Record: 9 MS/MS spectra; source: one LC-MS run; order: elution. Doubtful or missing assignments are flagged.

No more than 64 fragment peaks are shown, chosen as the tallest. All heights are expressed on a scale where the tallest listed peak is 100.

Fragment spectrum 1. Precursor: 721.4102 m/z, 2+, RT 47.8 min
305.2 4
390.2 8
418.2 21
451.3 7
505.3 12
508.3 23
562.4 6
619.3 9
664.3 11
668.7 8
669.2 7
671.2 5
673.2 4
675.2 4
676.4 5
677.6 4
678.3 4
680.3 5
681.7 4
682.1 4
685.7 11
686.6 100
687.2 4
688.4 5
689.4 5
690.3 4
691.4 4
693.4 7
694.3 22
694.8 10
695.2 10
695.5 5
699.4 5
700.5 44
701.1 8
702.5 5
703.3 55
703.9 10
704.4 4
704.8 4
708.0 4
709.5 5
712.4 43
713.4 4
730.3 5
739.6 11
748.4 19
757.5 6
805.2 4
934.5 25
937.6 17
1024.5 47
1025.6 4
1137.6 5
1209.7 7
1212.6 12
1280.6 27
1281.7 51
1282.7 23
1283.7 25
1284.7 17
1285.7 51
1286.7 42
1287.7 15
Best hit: (+304.21)-LSGGEGEGK(+304.21)
Reliability: high, 99%
Modified residues: a TMTpro tag on the N-terminus and a TMTpro tag on K9
Elemental formula: C49[13C]14H106N12[15N]4O21
Taxon: Streptomyces formicae
What each peak is:
a1: 390.2
b1: 418.2
y1: 451.3
b2: 505.3
y2: 508.3
b3: 562.4
b4: 619.3
y4-H2O: 676.4
y4: 694.3
p-H2O^2+: 712.4
b5-H2O: 730.3
b5: 748.4
b7: 934.5
y7: 937.6
y8: 1024.5
y8 isotope: 1025.6

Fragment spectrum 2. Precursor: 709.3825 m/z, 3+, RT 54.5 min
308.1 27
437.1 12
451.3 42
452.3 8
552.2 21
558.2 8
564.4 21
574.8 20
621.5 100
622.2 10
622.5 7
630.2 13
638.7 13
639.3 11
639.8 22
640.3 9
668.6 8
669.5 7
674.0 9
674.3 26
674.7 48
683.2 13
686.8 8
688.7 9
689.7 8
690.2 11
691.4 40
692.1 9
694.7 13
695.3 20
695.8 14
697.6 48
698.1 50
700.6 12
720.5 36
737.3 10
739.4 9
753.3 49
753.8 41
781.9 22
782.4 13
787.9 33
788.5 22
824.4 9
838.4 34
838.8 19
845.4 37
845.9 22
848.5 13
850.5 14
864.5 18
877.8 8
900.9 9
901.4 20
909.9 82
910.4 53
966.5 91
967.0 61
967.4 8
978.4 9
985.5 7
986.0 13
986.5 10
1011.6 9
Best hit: GHIEDGQIQHYQVGLK(+304.21)
Reliability: high, 99%
Modified residues: a TMTpro tag on K16
Elemental formula: C88[13C]7H149N25[15N]2O28
Taxon: Streptomyces formicae
What each peak is:
b3: 308.1
b4: 437.1
y1: 451.3
y1 isotope: 452.3
b5: 552.2
y2: 564.4
y7^2+: 574.8
y3: 621.5
b11^2+: 639.8
y4: 720.5
b7: 737.3
b13^2+: 753.3
b14^2+: 781.9
y11^2+: 787.9
b15^2+: 838.4
y12^2+: 845.4
y5: 848.5
b8: 850.5
y13^2+: 909.9
y14^2+: 966.5
b9: 978.4
y6: 1011.6

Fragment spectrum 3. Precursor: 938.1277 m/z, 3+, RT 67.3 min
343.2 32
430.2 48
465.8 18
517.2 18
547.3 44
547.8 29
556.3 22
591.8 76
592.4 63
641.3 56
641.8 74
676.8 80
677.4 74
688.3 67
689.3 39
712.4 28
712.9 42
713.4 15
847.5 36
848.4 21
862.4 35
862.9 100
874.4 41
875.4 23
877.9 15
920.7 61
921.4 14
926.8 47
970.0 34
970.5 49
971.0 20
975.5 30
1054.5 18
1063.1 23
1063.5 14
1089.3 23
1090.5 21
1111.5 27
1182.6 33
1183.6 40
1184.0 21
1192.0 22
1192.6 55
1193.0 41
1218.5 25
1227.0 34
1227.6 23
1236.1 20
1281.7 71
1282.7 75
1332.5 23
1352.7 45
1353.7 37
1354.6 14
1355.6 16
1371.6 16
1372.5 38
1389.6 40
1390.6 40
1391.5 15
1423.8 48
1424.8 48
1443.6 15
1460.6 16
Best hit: (+304.21)-SIADGVTYAVAAGNENTN(+0.98)AGNSSPAR
Reliability: medium, 75%
Not ruled out: (+304.21)-SIADGVTYAVAAGNENTNAGN(+0.98)SSPAR, very low, 20%
Same sequence; the site is what is uncertain.
Taxon: Streptomyces formicae
What each peak is, assuming the first:
y3: 343.2
y4: 430.2
y5: 517.2
b8^2+: 556.3
y7: 688.3
y7 isotope: 689.3
b12^2+: 712.4
b6: 847.5
b6 isotope: 848.4
b15^2+: 862.9
y9: 874.4
y9 isotope: 875.4
b17^2+: 970.5
y10: 975.5
b19-H2O^2+ or b19-NH3^2+: 1054.5
b19^2+: 1063.1
b8: 1111.5
b9: 1182.6
b22^2+: 1192.6
y12: 1218.5
b10: 1281.7
y13: 1332.5
b11: 1352.7
b11 isotope: 1353.7
y14-H2O: 1371.6
y14: 1389.6
y14 isotope: 1390.6
b12: 1423.8
b12 isotope: 1424.8
y15-NH3: 1443.6
y15: 1460.6

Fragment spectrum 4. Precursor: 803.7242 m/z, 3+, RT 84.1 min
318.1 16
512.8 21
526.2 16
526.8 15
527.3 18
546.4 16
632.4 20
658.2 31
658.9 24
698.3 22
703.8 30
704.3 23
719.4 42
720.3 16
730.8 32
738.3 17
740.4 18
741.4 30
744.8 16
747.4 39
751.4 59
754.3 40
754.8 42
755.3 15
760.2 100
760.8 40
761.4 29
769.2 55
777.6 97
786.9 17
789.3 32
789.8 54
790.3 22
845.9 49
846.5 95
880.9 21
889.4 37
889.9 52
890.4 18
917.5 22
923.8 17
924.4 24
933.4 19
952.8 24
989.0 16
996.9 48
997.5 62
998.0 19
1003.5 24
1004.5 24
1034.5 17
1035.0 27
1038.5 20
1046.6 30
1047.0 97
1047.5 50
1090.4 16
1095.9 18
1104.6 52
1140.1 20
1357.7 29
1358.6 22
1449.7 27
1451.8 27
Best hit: (+304.21)-QYGTYSEC(+57.02)INGLSSGAVDAL
Reliability: fairly high, 90%
Modified residues: a TMTpro tag on the N-terminus and carbamidomethylation on C8
Elemental formula: C97[13C]7H162N24[15N]2O37S
Taxon: Streptomyces formicae
What each peak is:
y3: 318.1
y6-H2O: 527.3
y7: 632.4
y8: 719.4
y8 isotope: 720.3
b4: 754.3
b10^2+: 760.8
b11^2+: 789.8
b12^2+: 845.9
b13^2+: 889.9
b5: 917.5
b14^2+: 933.4
b16^2+: 996.9
y11: 1003.5
b17^2+: 1046.6

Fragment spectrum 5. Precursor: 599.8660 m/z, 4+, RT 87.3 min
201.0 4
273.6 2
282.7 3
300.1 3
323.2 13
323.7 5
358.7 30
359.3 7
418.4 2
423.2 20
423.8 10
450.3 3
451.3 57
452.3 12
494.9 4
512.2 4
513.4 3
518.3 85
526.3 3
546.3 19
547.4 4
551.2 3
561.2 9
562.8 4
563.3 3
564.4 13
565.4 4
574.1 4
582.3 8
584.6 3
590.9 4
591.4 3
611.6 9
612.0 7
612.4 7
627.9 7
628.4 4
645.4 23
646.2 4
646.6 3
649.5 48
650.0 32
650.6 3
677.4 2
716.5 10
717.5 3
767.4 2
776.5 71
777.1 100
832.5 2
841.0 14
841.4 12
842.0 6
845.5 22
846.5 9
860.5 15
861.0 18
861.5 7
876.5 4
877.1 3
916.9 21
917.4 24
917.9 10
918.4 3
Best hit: (+304.21)-IQVAEPSLPHTIEILK(+304.21)
Reliability: high, 99%
Modified residues: a TMTpro tag on the N-terminus and a TMTpro tag on K16
Elemental formula: C98[13C]14H188N22[15N]4O30
What each peak is:
y2^2+: 282.7
b3^2+: 323.2
b4^2+: 358.7
b1: 418.4
y1: 451.3
y1 isotope: 452.3
y11^3+ or a2: 518.3
b2: 546.3
y12^3+: 561.2
y2: 564.4
y2 isotope: 565.4
y8^2+: 627.9
b3: 645.4
y3: 677.4
b4: 716.5
b4 isotope: 717.5
y11^2+: 776.5
y12^2+: 841.0
b5: 845.5
b5 isotope: 846.5
b13^2+: 861.0
b14^2+: 916.9

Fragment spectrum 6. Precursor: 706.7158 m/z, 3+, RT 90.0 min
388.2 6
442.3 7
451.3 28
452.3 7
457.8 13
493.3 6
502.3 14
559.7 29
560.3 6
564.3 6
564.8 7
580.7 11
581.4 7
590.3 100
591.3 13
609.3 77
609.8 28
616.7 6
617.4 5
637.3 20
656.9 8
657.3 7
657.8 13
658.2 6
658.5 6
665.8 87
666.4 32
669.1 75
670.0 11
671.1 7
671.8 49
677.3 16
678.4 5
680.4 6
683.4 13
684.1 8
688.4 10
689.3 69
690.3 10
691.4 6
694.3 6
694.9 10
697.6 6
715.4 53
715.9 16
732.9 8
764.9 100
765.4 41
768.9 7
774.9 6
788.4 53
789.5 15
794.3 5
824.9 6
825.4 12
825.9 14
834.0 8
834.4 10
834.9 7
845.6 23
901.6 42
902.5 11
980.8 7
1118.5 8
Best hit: (+304.21)-AWDPSAADVIVVPGGGFR
Reliability: fairly high, 90%
Modified residues: a TMTpro tag on the N-terminus
Elemental formula: C91[13C]7H149N23[15N]2O27
Taxon: Streptomyces formicae
What each peak is:
y9^2+: 451.3
y5: 493.3
b7^2+: 502.3
y6: 590.3
y6 isotope: 591.3
b9^2+: 609.3
b10-H2O^2+: 656.9
b10^2+: 665.8
b3: 677.3
b3 isotope: 678.4
y7: 689.3
y7 isotope: 690.3
b11^2+: 715.4
b12^2+: 764.9
y8: 788.4
y8 isotope: 789.5
y9: 901.6
y9 isotope: 902.5
b8: 1118.5

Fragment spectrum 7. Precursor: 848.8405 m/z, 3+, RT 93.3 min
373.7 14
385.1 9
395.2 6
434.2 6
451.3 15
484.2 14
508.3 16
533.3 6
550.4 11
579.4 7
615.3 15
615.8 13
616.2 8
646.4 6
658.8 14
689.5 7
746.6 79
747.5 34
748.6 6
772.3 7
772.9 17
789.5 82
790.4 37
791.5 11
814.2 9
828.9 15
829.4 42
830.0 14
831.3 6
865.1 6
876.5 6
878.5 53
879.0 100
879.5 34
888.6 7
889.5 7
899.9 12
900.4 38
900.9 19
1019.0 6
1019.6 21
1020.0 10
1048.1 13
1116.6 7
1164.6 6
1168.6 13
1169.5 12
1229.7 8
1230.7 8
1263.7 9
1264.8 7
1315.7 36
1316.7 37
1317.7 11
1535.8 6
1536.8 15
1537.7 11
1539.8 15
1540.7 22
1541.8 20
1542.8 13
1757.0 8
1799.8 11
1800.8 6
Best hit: (+304.21)-RFEPGIPVDVELVPLAGK(+304.21)
Reliability: fairly high, 90%
Modified residues: a TMTpro tag on the N-terminus and a TMTpro tag on K18
Elemental formula: C106[13C]14H196N24[15N]4O31
Taxon: Streptomyces formicae
What each peak is:
y5^2+: 395.2
y1-NH3: 434.2
y1: 451.3
y2: 508.3
y3: 579.4
y9^2+: 615.3
b9^2+: 658.8
b11^2+: 772.9
y5: 789.5
y5 isotope: 790.4
b12^2+: 829.4
b13^2+: 879.0
y6: 888.6
b16^2+: 1019.6
b17^2+: 1048.1
y9: 1229.7
y9 isotope: 1230.7
b9: 1315.7
y12: 1540.7
y12 isotope: 1541.8

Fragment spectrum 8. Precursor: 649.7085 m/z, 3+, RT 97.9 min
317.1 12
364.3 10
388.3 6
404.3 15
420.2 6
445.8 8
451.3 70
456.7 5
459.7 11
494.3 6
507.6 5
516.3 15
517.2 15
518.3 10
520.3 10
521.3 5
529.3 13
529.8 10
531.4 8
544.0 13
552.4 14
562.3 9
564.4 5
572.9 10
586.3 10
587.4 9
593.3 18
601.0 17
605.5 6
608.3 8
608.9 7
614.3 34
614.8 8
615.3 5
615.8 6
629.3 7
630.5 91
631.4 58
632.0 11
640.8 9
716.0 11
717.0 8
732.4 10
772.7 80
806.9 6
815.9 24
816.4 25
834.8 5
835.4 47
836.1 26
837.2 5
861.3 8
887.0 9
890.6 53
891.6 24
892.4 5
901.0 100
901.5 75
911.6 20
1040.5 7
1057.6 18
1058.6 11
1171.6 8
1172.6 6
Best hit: (+304.21)-ILVPYPVESQLSGIQ
Reliability: fairly high, 90%
Modified residues: a TMTpro tag on the N-terminus
Elemental formula: C84[13C]7H148N18[15N]2O26
Taxon: Streptomyces formicae
What each peak is:
y3: 317.1
y4: 404.3
y5: 517.2
b2: 531.4
b7^2+: 544.0
b8^2+: 608.3
b3: 630.5
b10^2+: 716.0
y7: 732.4
b11^2+: 772.7
b12-H2O^2+: 806.9
b12^2+: 816.4
b13-H2O^2+: 835.4
y8: 861.3
b5: 890.6
b5 isotope: 891.6
b14^2+: 901.0
y10-NH3: 1040.5
y10: 1057.6
y10 isotope: 1058.6

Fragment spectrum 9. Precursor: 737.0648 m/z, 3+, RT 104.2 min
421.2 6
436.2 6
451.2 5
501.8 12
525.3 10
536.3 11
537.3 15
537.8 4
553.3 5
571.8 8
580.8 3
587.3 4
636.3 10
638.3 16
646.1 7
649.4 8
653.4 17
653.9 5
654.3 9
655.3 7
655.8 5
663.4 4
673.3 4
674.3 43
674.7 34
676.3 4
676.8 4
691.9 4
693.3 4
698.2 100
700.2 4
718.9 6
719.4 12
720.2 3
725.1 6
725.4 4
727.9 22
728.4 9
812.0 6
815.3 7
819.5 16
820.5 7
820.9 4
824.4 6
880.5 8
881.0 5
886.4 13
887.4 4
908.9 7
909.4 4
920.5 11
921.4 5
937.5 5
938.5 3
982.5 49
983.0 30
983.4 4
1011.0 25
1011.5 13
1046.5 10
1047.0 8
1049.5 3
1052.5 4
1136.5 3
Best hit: (+304.21)-LAIDTALASYADLHGFGAV
Reliability: high, 99%
Modified residues: a TMTpro tag on the N-terminus
Elemental formula: C95[13C]7H158N22[15N]2O30
Taxon: Streptomyces formicae
What each peak is:
b7^2+: 501.8
y10^2+: 525.3
b9-H2O^2+: 571.8
y6: 587.3
b10-H2O^2+: 653.4
b11^2+: 698.2
y7: 700.2
b13^2+: 812.0
y8: 815.3
b14^2+: 880.5
y9: 886.4
y9 isotope: 887.4
b16^2+: 982.5
b17^2+: 1011.0
b18^2+: 1046.5
y10: 1049.5
y11: 1136.5

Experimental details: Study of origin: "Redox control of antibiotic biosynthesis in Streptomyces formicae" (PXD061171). Sample origin: Streptomyces formicae. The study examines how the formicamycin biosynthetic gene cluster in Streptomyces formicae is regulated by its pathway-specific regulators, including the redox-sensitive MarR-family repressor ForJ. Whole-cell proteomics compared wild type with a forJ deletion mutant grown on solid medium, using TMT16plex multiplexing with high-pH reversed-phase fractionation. Sample conditions: material: whole-cell biomass; medium: SFM agar; time: 5 days growth. Proteins were proteolysed with trypsin. For these measurements the instrument was Orbitrap Eclipse and fragmentation was done by CID. Expect fragment mass errors of up to 0.5 m/z.